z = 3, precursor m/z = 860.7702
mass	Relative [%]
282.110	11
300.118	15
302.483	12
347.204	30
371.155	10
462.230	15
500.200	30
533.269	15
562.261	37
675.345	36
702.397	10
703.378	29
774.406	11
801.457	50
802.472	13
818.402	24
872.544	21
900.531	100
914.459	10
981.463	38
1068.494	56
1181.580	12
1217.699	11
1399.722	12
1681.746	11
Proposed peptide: RVEGIFVVPSDAELSYDAVADTAR
Conf.: highly likely
Close rivals: nothing close
Modifications: none
Monoisotopic mass: 2579.2867 Da
Share of listed intensity explained: 74%
Bond coverage: 11 of 23
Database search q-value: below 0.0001
Residues the ladder does not order: R1-F6, P9-E13, A18-V19, T22-R24
Matched peaks: 282.110 internal PSD-18 | 300.118 internal PSD | 347.204 y3 | 371.155 internal PSDA | 462.230 y4 | 500.200 internal PSDAE | 533.269 y5 | 702.397 b6 | 703.378 y7 | 801.457 b7 | 818.402 y8 | 900.531 b8 | 981.463 y9 | 1068.494 y10 | 1181.580 y11 | 1399.722 b13

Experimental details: The specimen is from Microbacterium sp. The sample: strain: HG3. Proteins were digested with trypsin. Which instrument? Q Exactive HF.